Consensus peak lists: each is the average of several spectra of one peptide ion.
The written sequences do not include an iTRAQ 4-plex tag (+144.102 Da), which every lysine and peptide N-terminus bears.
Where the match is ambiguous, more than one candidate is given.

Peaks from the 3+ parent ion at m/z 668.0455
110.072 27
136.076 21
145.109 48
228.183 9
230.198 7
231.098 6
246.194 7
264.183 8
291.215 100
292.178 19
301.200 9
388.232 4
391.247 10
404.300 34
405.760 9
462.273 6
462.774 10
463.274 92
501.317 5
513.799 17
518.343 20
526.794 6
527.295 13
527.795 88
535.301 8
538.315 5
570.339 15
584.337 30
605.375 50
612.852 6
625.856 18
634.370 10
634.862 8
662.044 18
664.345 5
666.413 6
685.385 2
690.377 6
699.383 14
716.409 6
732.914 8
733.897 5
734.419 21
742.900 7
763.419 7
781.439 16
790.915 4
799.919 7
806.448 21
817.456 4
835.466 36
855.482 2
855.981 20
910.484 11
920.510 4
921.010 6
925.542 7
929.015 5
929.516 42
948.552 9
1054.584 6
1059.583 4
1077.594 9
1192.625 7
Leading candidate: FVFKDEITESNIK [confident, 99%]
Chemical formula: C84[13C]9H148N19[15N]3O26 | Theoretical neutral mass: 2001.1148 Da | Explained intensity: 76%
Peak identities:
intact tag: 145.109
internal TE: 231.098
a1: 264.183
y1: 291.215
b1: 292.178
internal KD: 388.232
b2: 391.247
y2: 404.300
b4^2: 405.760
b5^2: 463.274
y3-NH3: 501.317
y3: 518.343
b6^2: 527.795
internal FKD: 535.301
b3: 538.315
b7^2: 584.337
y4: 605.375
b8-H2O^2: 625.856
internal VFKD: 634.370
b8^2: 634.862
prec-H2O^3: 662.044
internal FKDE: 664.345
b9-H2O^2: 690.377
b9^2: 699.383
y5-H2O: 716.409
y10^2: 732.914
b10-H2O^2: 733.897
y5: 734.419
b10^2: 742.900
b11-H2O^2: 790.915
b11^2: 799.919
y11^2: 806.448
y6-H2O: 817.456
y6: 835.466
y12^2: 855.981
b5: 925.542
y7: 948.552
b6: 1054.584
y8-H2O: 1059.583
y8: 1077.594
y9: 1192.625

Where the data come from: The sample derives from Plasmodium falciparum. Peptide fragmentation: HCD.